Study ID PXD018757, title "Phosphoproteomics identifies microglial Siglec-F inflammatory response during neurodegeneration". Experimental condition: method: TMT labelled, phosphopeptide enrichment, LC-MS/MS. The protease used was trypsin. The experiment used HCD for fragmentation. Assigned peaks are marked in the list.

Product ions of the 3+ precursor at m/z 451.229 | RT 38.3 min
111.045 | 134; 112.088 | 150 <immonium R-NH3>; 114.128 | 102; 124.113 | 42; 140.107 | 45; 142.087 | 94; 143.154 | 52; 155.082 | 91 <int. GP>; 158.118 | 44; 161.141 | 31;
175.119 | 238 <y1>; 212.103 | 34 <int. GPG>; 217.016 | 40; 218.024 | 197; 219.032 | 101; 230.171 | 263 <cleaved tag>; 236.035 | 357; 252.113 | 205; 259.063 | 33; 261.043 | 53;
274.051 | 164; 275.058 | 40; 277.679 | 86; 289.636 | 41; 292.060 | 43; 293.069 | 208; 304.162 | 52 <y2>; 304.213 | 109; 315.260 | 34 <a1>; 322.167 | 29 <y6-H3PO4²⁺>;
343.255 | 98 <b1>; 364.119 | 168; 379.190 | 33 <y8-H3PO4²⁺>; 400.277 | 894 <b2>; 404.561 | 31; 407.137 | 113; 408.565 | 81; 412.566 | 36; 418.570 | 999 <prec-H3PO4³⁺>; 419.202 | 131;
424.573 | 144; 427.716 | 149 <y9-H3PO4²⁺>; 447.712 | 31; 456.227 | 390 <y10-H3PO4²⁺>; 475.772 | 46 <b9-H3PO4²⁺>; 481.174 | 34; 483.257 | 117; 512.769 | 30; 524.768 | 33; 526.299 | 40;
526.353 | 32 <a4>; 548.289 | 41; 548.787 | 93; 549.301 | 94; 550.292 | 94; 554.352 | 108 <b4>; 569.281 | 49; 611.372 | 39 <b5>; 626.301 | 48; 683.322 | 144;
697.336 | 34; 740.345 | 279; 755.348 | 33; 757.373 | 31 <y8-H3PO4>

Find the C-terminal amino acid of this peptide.
Arginine, symbol R.

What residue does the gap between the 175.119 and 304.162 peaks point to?
Here the gap is 129.043, a match for glutamate (E) with its residue mass of 129.043.

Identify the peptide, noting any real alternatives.
(tmt)-LGPGGGGS(ph)RER
Confidence: 0.99

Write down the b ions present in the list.
b1, b2, b4 and b5.

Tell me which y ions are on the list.
y1 and y2.

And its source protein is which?
Transmembrane protein 11, mitochondrial (Tmem11, Q8BK08), residues 9 to 19.